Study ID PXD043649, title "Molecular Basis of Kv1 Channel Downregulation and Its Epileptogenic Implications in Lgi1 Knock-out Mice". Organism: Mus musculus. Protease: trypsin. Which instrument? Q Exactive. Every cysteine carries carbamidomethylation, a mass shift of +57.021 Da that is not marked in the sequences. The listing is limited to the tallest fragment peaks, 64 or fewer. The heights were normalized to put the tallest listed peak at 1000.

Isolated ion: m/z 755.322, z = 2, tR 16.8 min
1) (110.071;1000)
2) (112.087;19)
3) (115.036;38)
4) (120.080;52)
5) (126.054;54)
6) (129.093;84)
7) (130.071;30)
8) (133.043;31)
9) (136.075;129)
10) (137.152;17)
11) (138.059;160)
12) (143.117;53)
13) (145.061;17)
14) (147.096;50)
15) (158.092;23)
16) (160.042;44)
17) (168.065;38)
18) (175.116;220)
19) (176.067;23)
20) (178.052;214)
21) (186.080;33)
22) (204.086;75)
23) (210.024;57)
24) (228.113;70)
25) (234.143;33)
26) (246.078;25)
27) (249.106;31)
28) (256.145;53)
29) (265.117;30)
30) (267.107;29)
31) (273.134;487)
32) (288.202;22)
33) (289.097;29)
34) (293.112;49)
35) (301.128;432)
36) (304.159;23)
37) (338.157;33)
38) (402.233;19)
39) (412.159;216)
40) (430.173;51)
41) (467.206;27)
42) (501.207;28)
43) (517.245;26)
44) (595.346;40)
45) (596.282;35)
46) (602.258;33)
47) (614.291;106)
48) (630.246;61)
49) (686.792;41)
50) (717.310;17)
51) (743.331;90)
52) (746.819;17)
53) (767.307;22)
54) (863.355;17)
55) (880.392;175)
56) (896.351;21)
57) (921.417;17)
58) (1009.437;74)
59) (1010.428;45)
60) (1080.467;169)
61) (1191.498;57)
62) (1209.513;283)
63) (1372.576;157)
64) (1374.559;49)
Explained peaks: 175.116 (y1) | 304.159 (y2) | 614.291 (y4) | 743.331 (y5) | 880.392 (y6) | 1009.437 (y7) | 1080.467 (y8) | 1209.513 (y9) | 1372.576 (y10) | 686.792 (y10 2+) | 301.128 (b2) | 430.173 (b3) | 501.207 (b4) | 630.246 (b5) | 767.307 (b6) | 896.351 (b7) | 158.092 (y1-NH3) | 596.282 (y4-H2O) | 1191.498 (y9-H2O) | 412.159 (b3-H2O) | 273.134 (a2) | 602.258 (a5) | 265.117 (int(YE-CO)) | 267.107 (int(EH)) | 293.112 (int(YE)) | 110.071 (H immonium) | 112.087 (R-NH3 immonium) | 120.080 (F immonium) | 136.075 (Y immonium)
Likeliest peptide: HYEAEHEFYER [0.99]
Modified residues: none
Molecular formula: C68H88N18O22
Theoretical neutral mass: 1508.6321 Da
Explained intensity: 72%
Cleavages seen: 9 of 10
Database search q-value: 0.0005
Observed mass: 1508.629 Da